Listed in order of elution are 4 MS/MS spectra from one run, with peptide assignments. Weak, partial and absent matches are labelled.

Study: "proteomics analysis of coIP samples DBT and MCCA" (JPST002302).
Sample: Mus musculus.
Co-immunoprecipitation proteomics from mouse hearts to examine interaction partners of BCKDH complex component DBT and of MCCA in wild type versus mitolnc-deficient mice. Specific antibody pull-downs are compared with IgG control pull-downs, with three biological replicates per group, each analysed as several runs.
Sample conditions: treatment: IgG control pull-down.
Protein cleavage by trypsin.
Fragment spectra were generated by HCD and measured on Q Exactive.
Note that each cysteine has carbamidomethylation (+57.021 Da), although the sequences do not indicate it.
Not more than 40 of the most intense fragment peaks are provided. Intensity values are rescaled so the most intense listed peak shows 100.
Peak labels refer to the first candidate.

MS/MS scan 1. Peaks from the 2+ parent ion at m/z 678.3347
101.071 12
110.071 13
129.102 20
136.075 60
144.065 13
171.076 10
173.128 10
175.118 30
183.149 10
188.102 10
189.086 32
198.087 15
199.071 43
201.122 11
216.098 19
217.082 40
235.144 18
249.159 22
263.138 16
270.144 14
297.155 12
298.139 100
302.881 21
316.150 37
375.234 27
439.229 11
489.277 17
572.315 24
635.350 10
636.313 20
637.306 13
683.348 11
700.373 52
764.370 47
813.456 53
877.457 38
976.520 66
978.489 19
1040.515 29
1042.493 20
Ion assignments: 298.139 is b3-H2O; 976.520 is y8-CH4SO; 136.075 is immonium Y; 813.456 is y7-CH4SO; 700.373 is y6-CH4SO; 764.370 is y6; 199.071 is b2-H2O; 217.082 is b2; 877.457 is y7; 316.150 is b3; 189.086 is a2; 175.118 is y1; 1040.515 is y8; 375.234 is y3; 572.315 is y5-CH4SO; 636.313 is y5; 235.144 is int. VY-CO; 489.277 is y4; 263.138 is int. VY; 101.071 is immonium Q; 201.122 is int. SL; 439.229 is y7++; 173.128 is int. SL-CO
Ranked matches:
* [+42.0106]-SSVYLQM[+15.9949]NSLR, 85%
* another sequence or form, 15%
Precursor error: -0.2 ppm
Precursor neutral mass: 1354.655 Da

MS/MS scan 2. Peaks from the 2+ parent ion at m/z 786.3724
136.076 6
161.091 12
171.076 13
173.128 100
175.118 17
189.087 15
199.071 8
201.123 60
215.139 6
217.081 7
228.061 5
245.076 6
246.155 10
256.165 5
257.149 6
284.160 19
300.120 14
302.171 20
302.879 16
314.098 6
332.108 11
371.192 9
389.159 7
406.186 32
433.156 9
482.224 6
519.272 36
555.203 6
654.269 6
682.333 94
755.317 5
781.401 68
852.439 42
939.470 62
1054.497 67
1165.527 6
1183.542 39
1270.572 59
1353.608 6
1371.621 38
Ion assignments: 173.128 is a2; 682.333 is y5; 781.401 is y6; 1054.497 is y9; 939.470 is y8; 201.123 is b2; 1270.572 is y11; 852.439 is y7; 1183.542 is y10; 1371.621 is y12; 519.272 is y4; 406.186 is y3; 302.171 is b3; 284.160 is b3-H2O; 175.118 is y1; 189.087 is int. TS; 171.076 is int. TS-H2O; 161.091 is int. TS-CO; 332.108 is int. SED; 246.155 is y2; 371.192 is b4-H2O; 433.156 is int. TSED; 199.071 is int. SE-H2O; 389.159 is y3-NH3; 217.081 is int. SE; 1353.608 is y12-H2O; 215.139 is int. LT; 1165.527 is y10-H2O; 245.076 is int. ED; 136.076 is immonium Y; 314.098 is int. SED-H2O
Ranked matches:
* SLTSEDSAVYLCAR, 75%
* another sequence or form, 25%
Precursor neutral mass: 1570.730 Da

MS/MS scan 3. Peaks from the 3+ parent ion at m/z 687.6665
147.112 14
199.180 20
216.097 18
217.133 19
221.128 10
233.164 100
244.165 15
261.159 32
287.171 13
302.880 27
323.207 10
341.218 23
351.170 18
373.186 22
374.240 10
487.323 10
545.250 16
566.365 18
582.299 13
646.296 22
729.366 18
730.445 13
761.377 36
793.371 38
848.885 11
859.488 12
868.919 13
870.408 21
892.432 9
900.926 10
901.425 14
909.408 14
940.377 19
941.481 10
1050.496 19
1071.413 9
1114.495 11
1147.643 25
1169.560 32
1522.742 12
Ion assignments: 233.164 is a2; 793.371 is y7; 1169.560 is b10; 261.159 is b2; 373.186 is int. QPF; 646.296 is y6; 1050.496 is y10-CH4SO; 729.366 is y7-CH4SO; 351.170 is y3; 216.097 is int. SQ; 545.250 is y5; 147.112 is y1; 901.425 is y16++ 13C; 868.919 is y16-CH4SO++; 582.299 is y6-CH4SO; 287.171 is y3-CH4SO; 848.885 is y15-NH3++; 1114.495 is y10; 900.926 is y16++; 892.432 is y8
Ranked matches:
* FLSQPFQVAEVFTGHM[+15.9949]GK and a sodium ion in place of a proton (+21.982 Da), position not fixed by the fragments, 40%
* another sequence or form, 60%
Precursor neutral mass: 2059.978 Da

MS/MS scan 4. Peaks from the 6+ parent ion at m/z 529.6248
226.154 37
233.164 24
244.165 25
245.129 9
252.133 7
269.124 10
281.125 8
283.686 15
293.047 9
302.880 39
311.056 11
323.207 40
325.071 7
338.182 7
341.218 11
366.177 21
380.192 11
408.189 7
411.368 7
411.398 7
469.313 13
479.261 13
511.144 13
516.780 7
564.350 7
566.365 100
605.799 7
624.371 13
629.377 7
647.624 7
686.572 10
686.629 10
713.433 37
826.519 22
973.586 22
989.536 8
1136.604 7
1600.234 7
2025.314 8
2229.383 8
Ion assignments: 566.365 is y5; 323.207 is int. PKP; 713.433 is y6; 226.154 is y2-H2O; 244.165 is y2; 973.586 is y8; 826.519 is y7; 366.177 is int. PPGN; 283.686 is y5++; 479.261 is int. PPGNI; 469.313 is y4; 624.371 is b6; 341.218 is int. NIL; 269.124 is int. PGN; 252.133 is int. PPG
Ranked matches:
* IPKPSTPPGSSCPPGNILGGPSVFIFPPKPK selected as M+2, 60%
* another sequence or form, 40%
Precursor neutral mass: 3171.705 Da (M+2 peak)